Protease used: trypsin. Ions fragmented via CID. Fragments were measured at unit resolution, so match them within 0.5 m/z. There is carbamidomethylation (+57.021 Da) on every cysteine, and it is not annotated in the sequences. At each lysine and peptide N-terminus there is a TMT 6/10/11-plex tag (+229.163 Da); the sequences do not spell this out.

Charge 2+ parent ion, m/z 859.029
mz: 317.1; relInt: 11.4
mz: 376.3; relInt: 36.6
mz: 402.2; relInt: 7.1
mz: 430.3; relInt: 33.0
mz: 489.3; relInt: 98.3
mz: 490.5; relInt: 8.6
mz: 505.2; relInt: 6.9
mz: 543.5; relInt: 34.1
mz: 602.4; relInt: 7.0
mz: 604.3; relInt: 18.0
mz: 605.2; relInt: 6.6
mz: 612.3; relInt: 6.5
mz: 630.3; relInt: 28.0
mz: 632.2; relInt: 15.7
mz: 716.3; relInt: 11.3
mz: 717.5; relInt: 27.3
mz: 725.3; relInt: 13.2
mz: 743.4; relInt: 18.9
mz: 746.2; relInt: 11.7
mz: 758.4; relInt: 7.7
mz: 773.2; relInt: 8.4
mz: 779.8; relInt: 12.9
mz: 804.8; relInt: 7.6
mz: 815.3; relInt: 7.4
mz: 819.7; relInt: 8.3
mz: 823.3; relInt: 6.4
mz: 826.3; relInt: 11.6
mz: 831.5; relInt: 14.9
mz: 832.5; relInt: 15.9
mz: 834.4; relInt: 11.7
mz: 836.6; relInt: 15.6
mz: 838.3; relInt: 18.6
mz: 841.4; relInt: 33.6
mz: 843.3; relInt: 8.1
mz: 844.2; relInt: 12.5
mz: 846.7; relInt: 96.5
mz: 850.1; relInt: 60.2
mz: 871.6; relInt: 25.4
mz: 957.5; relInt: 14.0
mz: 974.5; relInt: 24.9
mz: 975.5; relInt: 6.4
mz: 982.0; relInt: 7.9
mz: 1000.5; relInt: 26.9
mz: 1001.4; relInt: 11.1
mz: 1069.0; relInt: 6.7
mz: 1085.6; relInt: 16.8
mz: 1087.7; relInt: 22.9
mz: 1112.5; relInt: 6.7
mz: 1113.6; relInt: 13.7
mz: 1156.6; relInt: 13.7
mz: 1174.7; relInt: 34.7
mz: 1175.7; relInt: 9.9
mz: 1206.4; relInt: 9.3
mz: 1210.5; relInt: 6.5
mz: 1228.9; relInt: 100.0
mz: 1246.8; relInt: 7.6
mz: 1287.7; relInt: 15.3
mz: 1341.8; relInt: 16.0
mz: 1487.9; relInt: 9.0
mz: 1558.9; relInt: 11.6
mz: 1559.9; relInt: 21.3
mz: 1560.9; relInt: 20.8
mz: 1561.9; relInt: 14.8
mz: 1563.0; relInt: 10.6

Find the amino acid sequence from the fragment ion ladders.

The precursor is at m/z 859.029, its charge is 2+, and its neutral mass is 1716.043 Da.

The y ions, taken from the C-terminus, build up from water plus a proton (19.018):
y1 376.3: +357.3 = K(+229.16)
y2 489.3: +113.0 = L/I
y3 604.3: +115.0 = D
y4 717.5: +113.2 = L/I
y5 846.7: +129.2 = E
y6 974.5: +127.8 = Q
y7 1087.7: +113.2 = L/I
y8 1174.7: +87.0 = S
y9 1287.7: +113.0 = L/I
Step from the final y ion to the whole peptide (MH+): 429.4 = tentatively A + E, or L/I + S, or T + V, after taking off the terminal +229.16, order unknown

b ions: N-terminus first, starting mass one proton (1.007):
b1 317.1: +316.1 = S with the terminal +229.16
b2 430.3: +113.2 = L/I
b3 543.5: +113.2 = L/I
b4 630.3: +86.8 = S
b5 743.4: +113.1 = L/I
b6 871.6: +128.2 = Q
b7 1000.5: +128.9 = E
b8 1113.6: +113.1 = L/I
b9 1228.9: +115.3 = D
b10 1341.8: +112.9 = L/I
Between the last b ion and the whole peptide (MH+ - H2O): 357.2 = K(+229.16)

Matched peptide: SLLSLQELDLK. Calculated mass: 1716.044 Da. Telling L from I takes more than these masses.

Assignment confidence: near certain, 99%
Ions assigned: y1 376.3, y2 489.3, y3 604.3, y4 717.5, y5 846.7, y6 974.5, y7 1087.7, y8 1174.7, y9 1287.7, b1 317.1, b2 430.3, b3 543.5, b4 630.3, b5 743.4, b6 871.6, b7 1000.5, b8 1113.6, b9 1228.9, b10 1341.8, y6-NH3 957.5, y8-H2O 1156.6, b4-H2O 612.3, b5-H2O 725.3, b9-H2O 1210.5, a2 402.2, a4 602.4, precursor-H2O^2 850.1, y2 isotope 490.5, y3 isotope 605.2, y6 isotope 975.5, b7 isotope 1001.4, y8 isotope 1175.7